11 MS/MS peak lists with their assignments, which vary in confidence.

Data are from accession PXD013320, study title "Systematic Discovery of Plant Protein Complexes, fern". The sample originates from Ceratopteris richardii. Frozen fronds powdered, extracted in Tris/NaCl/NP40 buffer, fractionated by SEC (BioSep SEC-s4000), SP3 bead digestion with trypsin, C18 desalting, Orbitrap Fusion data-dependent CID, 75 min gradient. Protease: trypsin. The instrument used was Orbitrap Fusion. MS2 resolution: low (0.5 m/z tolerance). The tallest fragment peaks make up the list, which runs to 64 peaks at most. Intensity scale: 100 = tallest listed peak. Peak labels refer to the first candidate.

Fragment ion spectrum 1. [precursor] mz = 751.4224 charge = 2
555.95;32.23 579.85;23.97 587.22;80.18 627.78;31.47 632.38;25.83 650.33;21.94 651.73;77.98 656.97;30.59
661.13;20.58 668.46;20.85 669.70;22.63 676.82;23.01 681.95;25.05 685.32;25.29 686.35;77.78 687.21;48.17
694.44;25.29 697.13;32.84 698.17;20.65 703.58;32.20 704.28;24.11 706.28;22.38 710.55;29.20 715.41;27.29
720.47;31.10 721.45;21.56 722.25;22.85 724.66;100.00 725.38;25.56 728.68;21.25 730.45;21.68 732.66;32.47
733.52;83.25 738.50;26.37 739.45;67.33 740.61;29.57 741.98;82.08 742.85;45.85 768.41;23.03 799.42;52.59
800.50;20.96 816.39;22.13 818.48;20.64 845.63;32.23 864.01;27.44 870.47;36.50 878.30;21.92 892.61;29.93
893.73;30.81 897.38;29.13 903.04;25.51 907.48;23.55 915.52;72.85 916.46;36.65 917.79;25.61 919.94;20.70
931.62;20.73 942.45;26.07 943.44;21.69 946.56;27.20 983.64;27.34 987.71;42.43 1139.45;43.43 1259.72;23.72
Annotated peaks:
ion	m/z
y5	587.22
y6	686.35
y7	799.42
y8	870.47
y9	983.64
b6	632.38
b8	816.39
b9	915.52
b7-H2O	685.32
y7 isotope	800.50
b9 isotope	916.46
Best match: TFAQALALVPESVR, probable
Formula: C68H112N18O20; Calculated monoisotopic mass: 1500.8300 Da; Error: +0.1 ppm; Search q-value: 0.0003

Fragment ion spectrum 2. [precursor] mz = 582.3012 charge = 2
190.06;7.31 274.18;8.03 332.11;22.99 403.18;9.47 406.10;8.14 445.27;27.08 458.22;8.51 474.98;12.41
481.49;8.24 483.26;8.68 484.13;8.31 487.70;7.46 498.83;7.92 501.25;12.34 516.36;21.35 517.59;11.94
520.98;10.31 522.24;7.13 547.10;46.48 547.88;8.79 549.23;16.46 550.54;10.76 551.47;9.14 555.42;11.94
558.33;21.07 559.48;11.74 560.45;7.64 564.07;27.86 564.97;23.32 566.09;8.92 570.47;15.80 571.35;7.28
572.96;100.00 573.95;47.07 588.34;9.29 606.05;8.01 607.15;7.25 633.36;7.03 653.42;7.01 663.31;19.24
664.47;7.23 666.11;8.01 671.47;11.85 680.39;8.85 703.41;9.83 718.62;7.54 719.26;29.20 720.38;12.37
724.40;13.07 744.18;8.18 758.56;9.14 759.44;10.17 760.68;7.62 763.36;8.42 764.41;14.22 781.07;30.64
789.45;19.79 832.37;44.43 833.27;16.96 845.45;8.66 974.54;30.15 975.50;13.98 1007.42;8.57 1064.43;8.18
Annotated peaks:
ion	m/z
y3	332.11
y4	445.27
y5	558.33
y6	671.47
y7	758.56
y8	845.45
y9	974.54
y9++	487.70
b1	190.06
b3	406.10
b6	719.26
b7	832.37
y6-H2O	653.42
prec-H2O++	572.96
b6 isotope	720.38
b7 isotope	833.27
y9 isotope	975.50
Best match: [Acetyl]-M[Oxidation]ESSILIQGK, secure
Formula: C49H86N12O18S; Calculated monoisotopic mass: 1162.5904 Da; Error: -2.2 ppm; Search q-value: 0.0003

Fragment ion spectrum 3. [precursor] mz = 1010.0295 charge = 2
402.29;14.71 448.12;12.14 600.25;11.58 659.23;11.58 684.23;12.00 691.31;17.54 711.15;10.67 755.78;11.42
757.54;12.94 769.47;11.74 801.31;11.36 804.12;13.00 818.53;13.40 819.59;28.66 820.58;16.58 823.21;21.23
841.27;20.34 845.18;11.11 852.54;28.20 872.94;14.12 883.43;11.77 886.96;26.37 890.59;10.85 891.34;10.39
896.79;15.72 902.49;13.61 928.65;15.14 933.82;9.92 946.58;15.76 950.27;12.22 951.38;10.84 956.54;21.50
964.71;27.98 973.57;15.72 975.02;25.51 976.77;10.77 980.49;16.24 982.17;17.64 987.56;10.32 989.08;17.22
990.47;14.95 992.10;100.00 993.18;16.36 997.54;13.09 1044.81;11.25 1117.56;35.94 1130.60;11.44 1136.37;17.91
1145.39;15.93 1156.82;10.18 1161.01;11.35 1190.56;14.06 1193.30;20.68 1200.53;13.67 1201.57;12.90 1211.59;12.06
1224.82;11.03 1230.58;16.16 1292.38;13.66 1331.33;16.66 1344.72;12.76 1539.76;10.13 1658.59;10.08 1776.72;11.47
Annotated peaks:
ion	m/z
y4	402.29
y7	691.31
y8	819.59
y9	890.59
y11	1117.56
y12	1230.58
b8	902.49
b11	1200.53
y8-H2O	801.31
b6-NH3	659.23
b9-H2O	997.54
y8 isotope	820.58
b11 isotope	1201.57
Best match: AFEVTQILLNAQSSDGAVR, probable
Formula: C87H143N25O30; Calculated monoisotopic mass: 2018.0433 Da; Error: +0.6 ppm; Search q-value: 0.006

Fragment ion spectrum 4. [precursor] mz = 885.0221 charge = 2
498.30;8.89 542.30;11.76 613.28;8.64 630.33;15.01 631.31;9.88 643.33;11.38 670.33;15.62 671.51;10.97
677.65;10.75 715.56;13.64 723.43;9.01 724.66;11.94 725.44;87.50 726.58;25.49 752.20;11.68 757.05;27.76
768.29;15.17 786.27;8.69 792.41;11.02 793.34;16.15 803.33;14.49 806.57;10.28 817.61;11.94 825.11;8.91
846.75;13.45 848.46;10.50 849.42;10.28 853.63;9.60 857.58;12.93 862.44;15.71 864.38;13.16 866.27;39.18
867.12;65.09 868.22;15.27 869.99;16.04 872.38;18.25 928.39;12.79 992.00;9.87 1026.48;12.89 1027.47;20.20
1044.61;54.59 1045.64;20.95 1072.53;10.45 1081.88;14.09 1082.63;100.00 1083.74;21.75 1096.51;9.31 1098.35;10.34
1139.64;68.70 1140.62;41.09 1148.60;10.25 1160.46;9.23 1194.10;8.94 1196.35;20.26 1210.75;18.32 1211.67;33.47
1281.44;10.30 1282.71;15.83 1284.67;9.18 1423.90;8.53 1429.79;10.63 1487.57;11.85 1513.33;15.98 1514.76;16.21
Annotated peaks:
ion	m/z
y7	725.44
y10	1082.63
y11	1139.64
y12	1210.75
b6	630.33
b10	1044.61
b5-NH3	542.30
b6-NH3	613.28
b7-NH3	670.33
b10-H2O	1026.48
b10-NH3	1027.47
y7 isotope	726.58
b10 isotope	1045.64
y10 isotope	1083.74
y11 isotope	1140.62
Best match: INIFAAGPFLPPALLSK, probable
Formula: C87H137N19O20; Calculated monoisotopic mass: 1768.0287 Da; Error: +0.5 ppm; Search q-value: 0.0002

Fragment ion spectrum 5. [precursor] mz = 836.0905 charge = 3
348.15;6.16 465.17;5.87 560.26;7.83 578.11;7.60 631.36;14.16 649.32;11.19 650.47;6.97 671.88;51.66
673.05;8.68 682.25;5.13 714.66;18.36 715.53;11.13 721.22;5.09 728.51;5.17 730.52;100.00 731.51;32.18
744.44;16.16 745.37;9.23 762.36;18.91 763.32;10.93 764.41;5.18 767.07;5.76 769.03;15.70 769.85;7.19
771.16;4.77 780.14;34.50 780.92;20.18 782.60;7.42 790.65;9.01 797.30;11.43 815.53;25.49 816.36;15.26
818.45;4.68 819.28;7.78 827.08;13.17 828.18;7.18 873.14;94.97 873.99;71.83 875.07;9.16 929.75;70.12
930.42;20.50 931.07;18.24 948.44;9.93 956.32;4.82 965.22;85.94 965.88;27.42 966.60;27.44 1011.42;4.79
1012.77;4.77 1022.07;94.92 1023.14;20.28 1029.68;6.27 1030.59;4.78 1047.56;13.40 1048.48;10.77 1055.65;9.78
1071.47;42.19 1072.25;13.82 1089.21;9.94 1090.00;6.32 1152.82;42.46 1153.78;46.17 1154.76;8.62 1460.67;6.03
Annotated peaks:
ion	m/z
y13++	730.52
y14++	780.14
y16++	873.14
y17++	929.75
y18++	965.22
y20++	1071.47
y20+++	714.66
y21++	1152.82
y21+++	769.03
b4	465.17
b6	649.32
b7	762.36
b9	948.44
b10	1047.56
b3-H2O	348.15
b5-H2O	560.26
b6-H2O	631.36
b7-H2O	744.44
b8-H2O	815.53
b9-H2O	930.42
b10-H2O	1029.68
b7-H2O isotope	745.37
b7 isotope	763.32
b8-H2O isotope	816.36
b10-H2O isotope	1030.59
b10 isotope	1048.48
Best match: TTYVLALADVPGTHEFLLMDDGK, probable
Formula: C113H176N26O36S; Calculated monoisotopic mass: 2505.2461 Da; Error: +1.4 ppm; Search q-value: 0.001

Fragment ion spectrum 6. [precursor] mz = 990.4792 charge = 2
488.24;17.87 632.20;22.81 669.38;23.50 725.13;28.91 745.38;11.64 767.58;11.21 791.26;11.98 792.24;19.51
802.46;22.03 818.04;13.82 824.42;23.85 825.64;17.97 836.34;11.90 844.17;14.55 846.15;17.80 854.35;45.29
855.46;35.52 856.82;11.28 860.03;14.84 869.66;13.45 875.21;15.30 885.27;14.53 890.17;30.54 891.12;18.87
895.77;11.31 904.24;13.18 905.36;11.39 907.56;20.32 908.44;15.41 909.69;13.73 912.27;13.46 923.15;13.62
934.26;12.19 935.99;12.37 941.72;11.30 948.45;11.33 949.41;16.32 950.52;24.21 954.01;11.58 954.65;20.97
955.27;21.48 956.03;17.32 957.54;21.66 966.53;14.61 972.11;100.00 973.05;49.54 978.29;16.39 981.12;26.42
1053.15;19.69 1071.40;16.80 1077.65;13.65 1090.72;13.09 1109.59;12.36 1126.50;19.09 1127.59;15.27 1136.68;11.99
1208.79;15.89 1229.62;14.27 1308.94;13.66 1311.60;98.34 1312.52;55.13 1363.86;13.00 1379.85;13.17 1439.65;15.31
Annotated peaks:
ion	m/z
y7	854.35
y12	1311.60
y13	1439.65
b6	669.38
b11	1126.50
y8-NH3	966.53
b11 isotope	1127.59
y12 isotope	1312.52
Best match: VPSWAQPGSSEPPPWETK, uncertain

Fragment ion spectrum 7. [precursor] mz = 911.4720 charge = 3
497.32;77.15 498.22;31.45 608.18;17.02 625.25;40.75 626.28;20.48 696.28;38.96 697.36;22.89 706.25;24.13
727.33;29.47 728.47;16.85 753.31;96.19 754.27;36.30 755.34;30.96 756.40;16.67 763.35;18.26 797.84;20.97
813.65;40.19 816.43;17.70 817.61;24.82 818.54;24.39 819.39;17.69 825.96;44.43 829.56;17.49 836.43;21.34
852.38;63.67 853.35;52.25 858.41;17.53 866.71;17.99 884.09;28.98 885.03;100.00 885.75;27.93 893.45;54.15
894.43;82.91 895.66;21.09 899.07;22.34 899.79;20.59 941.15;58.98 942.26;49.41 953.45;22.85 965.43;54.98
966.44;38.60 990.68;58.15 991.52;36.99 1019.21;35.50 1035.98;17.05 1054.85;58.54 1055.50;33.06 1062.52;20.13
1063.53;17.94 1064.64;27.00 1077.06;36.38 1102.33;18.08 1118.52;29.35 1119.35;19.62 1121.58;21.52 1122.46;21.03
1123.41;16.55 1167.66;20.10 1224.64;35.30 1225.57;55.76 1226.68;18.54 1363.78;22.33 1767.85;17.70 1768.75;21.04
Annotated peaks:
ion	m/z
y4	497.32
y5	625.25
y6	696.28
y7	753.31
y8	852.38
y9	965.43
y10	1064.64
y11	1121.58
y18	1768.75
y18++	885.03
b8	893.45
b11	1224.64
b14++	727.33
b15++	763.35
b18	1767.85
b19++	941.15
b20++	990.68
b21++	1019.21
b22++	1054.85
b23++	1118.52
b17-H2O++	825.96
y5-NH3 or a5	608.18
y4 isotope	498.22
y5 isotope	626.28
y6 isotope	697.36
y7 isotope	754.27
y9 isotope	966.44
Best match: FPYDLVGTALFGDGASGVIVGAQPQPR, probable
Formula: C125H190N32O37; Calculated monoisotopic mass: 2731.3970 Da; Error: -1.0 ppm; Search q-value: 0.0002

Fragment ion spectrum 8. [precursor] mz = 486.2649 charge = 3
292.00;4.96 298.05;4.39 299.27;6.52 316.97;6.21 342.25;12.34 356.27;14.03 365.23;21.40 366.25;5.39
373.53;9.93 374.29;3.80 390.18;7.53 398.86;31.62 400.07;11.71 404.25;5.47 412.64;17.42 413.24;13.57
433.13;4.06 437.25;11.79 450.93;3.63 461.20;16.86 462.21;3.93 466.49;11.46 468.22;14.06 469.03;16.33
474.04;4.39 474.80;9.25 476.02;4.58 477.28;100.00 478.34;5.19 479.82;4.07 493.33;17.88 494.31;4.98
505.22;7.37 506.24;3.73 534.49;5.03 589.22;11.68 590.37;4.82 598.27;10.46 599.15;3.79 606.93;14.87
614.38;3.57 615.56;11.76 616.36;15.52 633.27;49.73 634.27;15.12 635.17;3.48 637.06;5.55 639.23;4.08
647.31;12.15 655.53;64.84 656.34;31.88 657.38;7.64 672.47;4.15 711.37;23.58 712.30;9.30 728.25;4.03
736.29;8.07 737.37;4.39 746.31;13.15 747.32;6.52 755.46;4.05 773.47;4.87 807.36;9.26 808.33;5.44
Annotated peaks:
ion	m/z
y3	390.18
y4	505.22
y5	633.27
y6	746.31
y10++	606.93
y11++	655.53
b5	598.27
b6	711.37
b7++	412.64
b8++	477.28
b6++ or b3-NH3	356.27
b5 isotope	599.15
y5 isotope	634.27
b6 isotope	712.30
y6 isotope	747.32
Best match: FPKPQIIQDNEK, secure
Formula: C66H105N17O20; Calculated monoisotopic mass: 1455.7722 Da; Error: +0.5 ppm; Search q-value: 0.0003

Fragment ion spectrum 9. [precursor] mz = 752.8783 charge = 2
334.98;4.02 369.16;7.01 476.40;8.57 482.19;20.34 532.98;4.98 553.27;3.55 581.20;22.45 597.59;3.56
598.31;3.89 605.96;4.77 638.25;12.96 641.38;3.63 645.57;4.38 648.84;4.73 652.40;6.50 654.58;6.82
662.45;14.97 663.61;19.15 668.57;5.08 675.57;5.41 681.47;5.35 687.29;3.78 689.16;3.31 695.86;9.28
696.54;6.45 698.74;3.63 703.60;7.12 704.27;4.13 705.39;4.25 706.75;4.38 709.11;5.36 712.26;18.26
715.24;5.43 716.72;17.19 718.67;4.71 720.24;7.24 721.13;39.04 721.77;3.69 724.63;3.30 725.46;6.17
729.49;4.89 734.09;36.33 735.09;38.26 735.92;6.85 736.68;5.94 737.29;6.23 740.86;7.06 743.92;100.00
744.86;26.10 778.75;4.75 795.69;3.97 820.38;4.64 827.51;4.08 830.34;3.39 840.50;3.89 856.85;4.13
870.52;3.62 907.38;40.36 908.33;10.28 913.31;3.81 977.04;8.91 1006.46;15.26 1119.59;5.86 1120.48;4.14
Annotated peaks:
ion	m/z
y4	476.40
y6	662.45
y8	820.38
y9	907.38
y10	1006.46
y11	1119.59
b5	598.31
b3-NH3	369.16
b4-NH3	482.19
b5-NH3	581.20
prec-H2O++	743.92
y9 isotope	908.33
y11 isotope	1120.48
Best match: QQELVSSAGEVTEK, secure
Formula: C62H105N17O26; Calculated monoisotopic mass: 1503.7417 Da; Error: +0.3 ppm; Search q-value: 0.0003

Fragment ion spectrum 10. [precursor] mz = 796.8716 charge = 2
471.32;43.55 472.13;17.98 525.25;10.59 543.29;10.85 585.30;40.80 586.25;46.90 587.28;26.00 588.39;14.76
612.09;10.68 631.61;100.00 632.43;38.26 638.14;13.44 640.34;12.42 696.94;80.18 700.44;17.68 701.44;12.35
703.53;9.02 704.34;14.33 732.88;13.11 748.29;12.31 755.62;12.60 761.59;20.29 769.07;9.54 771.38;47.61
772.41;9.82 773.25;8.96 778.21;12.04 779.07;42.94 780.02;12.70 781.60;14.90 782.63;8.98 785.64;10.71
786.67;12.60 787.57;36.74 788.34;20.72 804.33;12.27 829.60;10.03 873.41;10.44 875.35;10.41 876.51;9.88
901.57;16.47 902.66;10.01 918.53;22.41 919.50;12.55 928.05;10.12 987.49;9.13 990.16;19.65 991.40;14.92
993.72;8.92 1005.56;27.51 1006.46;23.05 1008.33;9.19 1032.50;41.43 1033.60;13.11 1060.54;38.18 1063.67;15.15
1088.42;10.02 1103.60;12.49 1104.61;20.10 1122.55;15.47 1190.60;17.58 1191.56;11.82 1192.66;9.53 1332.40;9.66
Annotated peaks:
ion	m/z
y5	471.32
y6	585.30
y7	771.38
y8	918.53
y9	1032.50
y10	1103.60
y11	1190.60
b9	1008.33
b10	1122.55
b6-H2O	543.29
b8-H2O	804.33
prec-H2O++	787.57
y7 isotope	772.41
y8 isotope	919.50
y9 isotope	1033.60
y11 isotope	1191.56
Best match: EGSESANFWNPLGGK, secure
Formula: C70H101N19O24; Calculated monoisotopic mass: 1591.7267 Da; Error: +1.2 ppm; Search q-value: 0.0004

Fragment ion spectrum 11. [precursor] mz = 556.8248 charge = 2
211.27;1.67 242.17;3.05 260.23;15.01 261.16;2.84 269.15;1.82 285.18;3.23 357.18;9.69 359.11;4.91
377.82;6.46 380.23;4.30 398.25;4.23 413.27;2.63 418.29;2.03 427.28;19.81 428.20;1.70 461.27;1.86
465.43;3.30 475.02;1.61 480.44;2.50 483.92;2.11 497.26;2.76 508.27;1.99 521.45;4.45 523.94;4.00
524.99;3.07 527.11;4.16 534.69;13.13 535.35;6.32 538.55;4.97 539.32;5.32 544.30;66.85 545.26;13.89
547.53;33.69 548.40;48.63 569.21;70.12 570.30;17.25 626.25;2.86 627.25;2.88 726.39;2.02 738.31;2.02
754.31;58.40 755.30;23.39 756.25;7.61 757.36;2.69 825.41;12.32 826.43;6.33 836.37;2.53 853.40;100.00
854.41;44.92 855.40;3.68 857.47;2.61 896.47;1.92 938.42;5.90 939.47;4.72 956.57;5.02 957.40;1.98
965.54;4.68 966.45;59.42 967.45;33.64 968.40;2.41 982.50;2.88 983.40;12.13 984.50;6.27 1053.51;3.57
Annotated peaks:
ion	m/z
y2	260.23
y3	359.11
y5	544.30
y8	857.47
y9	956.57
b3	357.18
b5	569.21
b6	626.25
b7	754.31
b8	853.40
b8++	427.28
b9	966.45
y2-H2O	242.17
y7-H2O	738.31
b8-NH3	836.37
a8	825.41
prec-H2O++	547.53
y5 isotope	545.26
b5 isotope	570.30
b7 isotope	755.30
b8 isotope	854.41
y9 isotope	957.40
b9 isotope	967.45
Best match: RVTPDGQVIK, secure
Formula: C48H85N15O15; Calculated monoisotopic mass: 1111.6350 Da; Error: +0.1 ppm; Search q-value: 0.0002